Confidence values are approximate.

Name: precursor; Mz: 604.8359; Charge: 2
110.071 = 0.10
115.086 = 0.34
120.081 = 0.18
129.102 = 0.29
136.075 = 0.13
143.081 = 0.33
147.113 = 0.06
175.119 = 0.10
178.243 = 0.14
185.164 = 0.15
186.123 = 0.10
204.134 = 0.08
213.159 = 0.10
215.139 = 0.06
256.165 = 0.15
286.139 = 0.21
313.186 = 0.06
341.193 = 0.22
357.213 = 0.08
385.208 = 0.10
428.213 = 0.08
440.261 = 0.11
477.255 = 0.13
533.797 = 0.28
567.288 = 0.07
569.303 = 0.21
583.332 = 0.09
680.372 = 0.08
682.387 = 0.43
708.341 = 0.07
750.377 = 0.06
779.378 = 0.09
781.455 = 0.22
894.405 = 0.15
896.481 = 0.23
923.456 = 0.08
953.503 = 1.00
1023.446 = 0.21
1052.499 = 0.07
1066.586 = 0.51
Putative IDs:
  [Carbamyl]-VLGDVIEVHGK (0.80)
Neutral mass: 1207.657 Da
Peak annotations: 110.071 imm(H); 115.086 a1; 129.102 y1-H2O; 143.081 b1; 147.113 y1; 185.164 int(VI-CO); 186.123 y2-H2O; 204.134 y2; 213.159 int(VI); 256.165 b2; 286.139 int(LGD); 313.186 b3; 341.193 y3; 385.208 int(LGDV); 428.213 b4; 440.261 y4; 477.255 y9^2; 533.797 y10^2; 569.303 y5; 682.387 y6; 781.455 y7; 896.481 y8; 953.503 y9; 1066.586 y10

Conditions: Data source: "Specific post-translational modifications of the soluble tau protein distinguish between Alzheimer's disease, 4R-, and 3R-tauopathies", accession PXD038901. Sampled organism(s): Homo sapiens. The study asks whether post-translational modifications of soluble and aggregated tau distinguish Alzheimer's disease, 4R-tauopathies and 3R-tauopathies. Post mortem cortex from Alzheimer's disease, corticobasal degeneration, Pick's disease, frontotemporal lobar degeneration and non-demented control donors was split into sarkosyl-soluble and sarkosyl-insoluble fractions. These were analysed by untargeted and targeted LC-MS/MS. The sample: material: post mortem brain cortex. Proteins were cut into peptides with trypsin. Recorded with HCD fragmentation (instrument: Orbitrap Fusion Lumos).